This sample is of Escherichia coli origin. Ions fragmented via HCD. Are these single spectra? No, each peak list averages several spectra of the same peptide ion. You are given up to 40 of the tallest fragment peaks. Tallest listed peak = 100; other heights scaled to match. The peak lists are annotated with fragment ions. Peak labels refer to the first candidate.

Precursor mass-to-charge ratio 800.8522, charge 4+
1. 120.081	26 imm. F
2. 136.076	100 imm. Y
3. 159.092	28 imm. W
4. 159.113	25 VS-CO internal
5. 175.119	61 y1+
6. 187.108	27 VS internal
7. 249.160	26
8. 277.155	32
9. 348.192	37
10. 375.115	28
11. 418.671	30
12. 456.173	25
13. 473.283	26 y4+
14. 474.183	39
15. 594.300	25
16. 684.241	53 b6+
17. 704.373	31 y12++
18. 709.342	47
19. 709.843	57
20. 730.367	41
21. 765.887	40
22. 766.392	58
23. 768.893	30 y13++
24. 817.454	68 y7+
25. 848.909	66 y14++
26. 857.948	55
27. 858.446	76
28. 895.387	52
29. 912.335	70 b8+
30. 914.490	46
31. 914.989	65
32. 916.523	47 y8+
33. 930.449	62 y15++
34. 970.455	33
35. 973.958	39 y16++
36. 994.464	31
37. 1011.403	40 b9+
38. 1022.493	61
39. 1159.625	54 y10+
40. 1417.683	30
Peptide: NDAMHDPMVNESYC(+57.02)ETFGWVSKENLAR
Estimated confidence: 99%
Modified residues: carbamidomethylation on C14 | Elemental formula: C136H202N38O46S3 | Intensity explained: 48% | Bond coverage: 13 of 26 | Protein: Phosphoribosylaminoimidazole-succinocarboxamide synthase (purC, P0A7D7) | Location: 124-150 | Taxon: Escherichia coli